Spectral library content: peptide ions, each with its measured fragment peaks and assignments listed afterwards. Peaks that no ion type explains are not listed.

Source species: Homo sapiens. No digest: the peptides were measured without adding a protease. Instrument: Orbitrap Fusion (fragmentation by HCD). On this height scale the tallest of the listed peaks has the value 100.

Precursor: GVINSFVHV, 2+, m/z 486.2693
	86.096  100% "L/I immonium"
	87.055  2% "N immonium"
	110.071  23% "H immonium"
	118.086  5% "y1"
	120.080  18% "F immonium"
	129.102  46% "a2"
	157.097  14% "b2"
	185.164  3% "int. VI-CO"
	200.139  2% "int. IN-CO"
	202.082  2% "int. NS"
	213.159  2% "int. VI"
	228.134  6% "int. IN"
	237.134  6% "y2-H2O"
	255.145  25% "y2"
	270.181  9% "b3"
	315.166  2% "int. INS"
	331.139  2% "int. NSF-H2O"
	349.149  5% "int. NSF"
	354.212  6% "y3"
	399.220  4% "y7-H2O²⁺"
	399.712  2% "y7-NH3²⁺"
	408.223  23% "y7²⁺"
	477.260  2% "precursor-H2O²⁺"
	477.756  5% "precursor-NH3²⁺"
	501.280  5% "y4"
	588.312  12% "y5"
	684.344  2% "y6-H2O"
	685.328  4% "y6-NH3"
	702.353  30% "y6"
	798.412  3% "y7-NH3"
	815.437  22% "y7"
Estimated probability: 0.99